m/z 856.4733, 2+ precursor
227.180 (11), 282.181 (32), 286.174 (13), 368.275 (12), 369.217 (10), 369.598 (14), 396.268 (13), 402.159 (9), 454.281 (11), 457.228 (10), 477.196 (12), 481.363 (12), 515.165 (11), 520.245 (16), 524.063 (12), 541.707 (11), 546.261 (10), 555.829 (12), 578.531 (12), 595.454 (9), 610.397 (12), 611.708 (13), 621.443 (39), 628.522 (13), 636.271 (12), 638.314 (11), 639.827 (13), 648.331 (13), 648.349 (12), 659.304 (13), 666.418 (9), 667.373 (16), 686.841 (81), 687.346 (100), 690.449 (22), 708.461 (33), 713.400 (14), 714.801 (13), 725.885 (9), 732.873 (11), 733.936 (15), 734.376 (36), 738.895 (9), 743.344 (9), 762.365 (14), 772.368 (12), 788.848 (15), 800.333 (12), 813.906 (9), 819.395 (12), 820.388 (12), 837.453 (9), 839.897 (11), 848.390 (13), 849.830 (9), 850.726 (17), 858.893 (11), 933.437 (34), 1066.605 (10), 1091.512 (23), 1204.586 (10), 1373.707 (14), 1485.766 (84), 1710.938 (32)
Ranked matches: {"LLLPALSANGDSNALSR": "confident"}
Modifications: none | Theoretical neutral mass: 1710.9264 Da | Error: +3.3 ppm | From protein: HPr kinase/phosphorylase C-terminal domain-containing protein (BruAb1_2067, Q57AG7) | Order not fixed by the main ion series: D11-R17
Peak identities: 227.180 [b2], 282.181 [int LPA], 546.261 [y11²⁺], 621.443 [b6], 638.314 [y13²⁺], 686.841 [y14²⁺], 687.346 [y14²⁺ 13C], 690.449 [b7-H2O], 708.461 [b7], 734.376 [y15-H2O²⁺], 762.365 [y7], 819.395 [y8], 933.437 [y9], 1091.512 [y11], 1204.586 [y12], 1485.766 [y15]

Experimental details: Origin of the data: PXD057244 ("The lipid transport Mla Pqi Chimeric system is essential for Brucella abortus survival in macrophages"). Sample: Brucella abortus. Proteins were cut into peptides with trypsin. Acquisition was done on timsTOF Pro.